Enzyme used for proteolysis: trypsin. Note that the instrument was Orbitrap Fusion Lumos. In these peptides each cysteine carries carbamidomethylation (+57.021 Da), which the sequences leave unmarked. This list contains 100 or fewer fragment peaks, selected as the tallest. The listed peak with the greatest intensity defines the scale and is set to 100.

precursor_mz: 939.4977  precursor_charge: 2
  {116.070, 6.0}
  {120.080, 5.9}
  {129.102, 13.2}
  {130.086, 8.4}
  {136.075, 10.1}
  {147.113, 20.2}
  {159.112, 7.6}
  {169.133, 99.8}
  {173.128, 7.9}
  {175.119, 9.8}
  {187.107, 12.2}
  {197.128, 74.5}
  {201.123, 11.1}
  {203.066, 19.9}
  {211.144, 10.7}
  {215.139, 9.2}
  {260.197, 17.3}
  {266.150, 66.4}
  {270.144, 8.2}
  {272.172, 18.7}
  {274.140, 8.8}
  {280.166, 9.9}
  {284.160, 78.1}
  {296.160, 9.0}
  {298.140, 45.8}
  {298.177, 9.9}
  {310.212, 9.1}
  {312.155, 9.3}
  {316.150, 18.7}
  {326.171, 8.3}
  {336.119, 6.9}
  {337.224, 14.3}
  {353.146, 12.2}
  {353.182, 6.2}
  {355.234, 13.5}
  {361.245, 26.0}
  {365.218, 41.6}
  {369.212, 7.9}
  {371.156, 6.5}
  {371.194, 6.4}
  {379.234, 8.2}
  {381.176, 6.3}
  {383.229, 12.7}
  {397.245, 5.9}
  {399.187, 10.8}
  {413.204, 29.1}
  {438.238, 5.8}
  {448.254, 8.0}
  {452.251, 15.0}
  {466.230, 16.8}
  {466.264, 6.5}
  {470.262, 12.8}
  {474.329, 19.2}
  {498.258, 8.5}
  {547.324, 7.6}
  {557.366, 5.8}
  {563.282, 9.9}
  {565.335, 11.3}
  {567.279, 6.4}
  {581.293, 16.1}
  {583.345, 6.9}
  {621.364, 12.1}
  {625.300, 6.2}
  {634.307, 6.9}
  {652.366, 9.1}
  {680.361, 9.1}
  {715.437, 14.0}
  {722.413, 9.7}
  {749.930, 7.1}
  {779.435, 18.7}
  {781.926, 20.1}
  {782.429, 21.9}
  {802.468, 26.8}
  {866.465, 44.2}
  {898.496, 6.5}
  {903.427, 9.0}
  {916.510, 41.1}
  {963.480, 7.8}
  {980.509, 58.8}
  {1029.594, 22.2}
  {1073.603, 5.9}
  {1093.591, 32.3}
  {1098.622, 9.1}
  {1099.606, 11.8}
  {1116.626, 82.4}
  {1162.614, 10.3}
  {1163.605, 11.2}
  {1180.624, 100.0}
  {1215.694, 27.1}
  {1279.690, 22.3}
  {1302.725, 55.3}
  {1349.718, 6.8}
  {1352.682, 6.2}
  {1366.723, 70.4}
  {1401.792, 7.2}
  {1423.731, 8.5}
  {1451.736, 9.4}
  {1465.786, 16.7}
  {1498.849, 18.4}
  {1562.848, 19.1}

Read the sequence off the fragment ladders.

Precursor: m/z 939.4977; charge: 2+; neutral mass: 1876.981 Da.

y ions read from the C-terminal end; the starting point is water plus a proton (19.018):
y1 147.113: +128.095 = K
y2 260.197: +113.084 = L/I
y3 361.245: +101.048 = T
y4 474.329: +113.084 = L/I
y5 621.364: +147.035 = M(+15.99)
y6 722.413: +101.049 = T
y7 779.435: +57.022 = G
y8 866.465: +87.030 = S
y9 980.509: +114.044 = N
y10 1093.591: +113.082 = L/I
y11 1180.624: +87.033 = S
y12 1279.690: +99.066 = V
y13 1366.723: +87.033 = S
y14 1465.786: +99.063 = V
y15 1562.848: +97.062 = P
Last y -> MH+ (whole peptide): 315.14 = a gap (could be E + W, in either order)

The b series goes from the N-terminus, and its starting value is a proton (1.007):
b2 203.066: +202.059 = a gap (could be A + M, or D + S, in either order)
b3 316.150: +113.084 = L/I
b4 413.204: +97.054 = P
b? 898.496: +485.292 = an unresolved gap

Sequence with mass gaps: {202.059}LPVSVSLNSGTM(+15.99)LTLK. L = Leu or Ile.

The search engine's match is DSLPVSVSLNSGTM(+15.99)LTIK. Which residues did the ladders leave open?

DS accounts for the 202.059 gap (calc. 202.059).
Whole peptide: calculated 1876.982 Da, measured 1876.981.

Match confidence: 0.99
Peak assignments:
- y11, 1180.624
- y11-64, 1116.626
- internal PVS, 284.160
- y13, 1366.723
- internal PVS-18, 266.150
- y9, 980.509
- y13-64, 1302.725
- b3-18, 298.140
- y8, 866.465
- y9-64, 916.510
- y10, 1093.591
- b4, 413.204
- y12-64, 1215.694
- y8-64, 802.468
- y3, 361.245
- y12, 1279.690
- y10-64, 1029.594
- y15(2+) isotope, 782.429
- y1, 147.113
- y15(2+), 781.926
- b2, 203.066
- y4, 474.329
- y15, 1562.848
- b3, 316.150
- y7, 779.435
- y15-64, 1498.849
- y2, 260.197
- y14, 1465.786
- b6-18, 581.293
- y7-64, 715.437
- y1-18, 129.102
- internal PVSVS, 470.262
- internal PVSV, 383.229
- y5, 621.364
- y11-17, 1163.605
- y11-18, 1162.614
- internal SLP-18, 280.166
- internal SLP, 298.177
- y6, 722.413
- internal LPV, 310.212
- b7-18, 680.361
- internal SVS, 274.140
- y1-17, 130.086
- y9-17, 963.480
- y14-64, 1401.792
- y15-64(2+), 749.930
- internal PVSVSL, 583.345
- b9, 898.496
- internal SLPV, 397.245
- y5-64, 557.366